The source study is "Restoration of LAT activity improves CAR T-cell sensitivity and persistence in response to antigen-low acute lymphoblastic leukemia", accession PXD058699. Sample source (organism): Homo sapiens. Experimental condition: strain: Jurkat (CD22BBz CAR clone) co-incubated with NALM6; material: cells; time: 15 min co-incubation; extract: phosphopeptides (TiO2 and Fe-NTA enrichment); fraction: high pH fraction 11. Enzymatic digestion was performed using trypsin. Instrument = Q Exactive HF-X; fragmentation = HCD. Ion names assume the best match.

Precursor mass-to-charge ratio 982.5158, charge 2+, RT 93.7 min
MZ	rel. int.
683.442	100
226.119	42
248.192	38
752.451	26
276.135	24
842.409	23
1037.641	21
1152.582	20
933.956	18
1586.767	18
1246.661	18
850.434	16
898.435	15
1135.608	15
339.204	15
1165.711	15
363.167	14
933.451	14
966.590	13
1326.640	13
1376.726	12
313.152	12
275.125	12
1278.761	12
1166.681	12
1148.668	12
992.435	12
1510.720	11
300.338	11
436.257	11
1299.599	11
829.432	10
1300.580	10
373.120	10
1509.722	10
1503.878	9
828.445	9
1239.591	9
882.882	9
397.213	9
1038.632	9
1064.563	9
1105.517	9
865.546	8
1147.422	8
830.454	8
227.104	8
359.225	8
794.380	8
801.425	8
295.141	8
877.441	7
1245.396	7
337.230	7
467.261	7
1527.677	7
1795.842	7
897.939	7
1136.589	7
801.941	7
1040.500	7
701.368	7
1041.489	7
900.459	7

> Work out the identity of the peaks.
248.192 y2+, 683.442 y6+, 850.434 y7+, 1064.563 y9+, 1135.608 y10+, 1376.726 y12+, 801.425 y14++, 276.135 b2+, 363.167 b3+, 701.368 b6+, 829.432 b7+, 900.459 b8+, 359.225 y3-NH3+, 752.451 y7-H3PO4+, 865.546 y8-H3PO4+, 966.590 y9-H3PO4+, 1037.641 y10-H3PO4+, 1246.661 y11-NH3+, 1278.761 y12-H3PO4+, 1503.878 y14-H3PO4+, 1795.842 b16-H2O+, 226.119 int(PQ), 295.141 int(QSP-H2O), 313.152 int(QSP), 339.204 int(PQI), 436.257 int(PPLQ), 467.261 int(PQIQ)

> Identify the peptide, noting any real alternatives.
{"FQSPQIQATIS(+79.97)PPLQPK(+4.03)": "99%"}

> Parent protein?
ATP-dependent RNA helicase DHX29 (DHX29, Q7Z478), residues 190 to 206.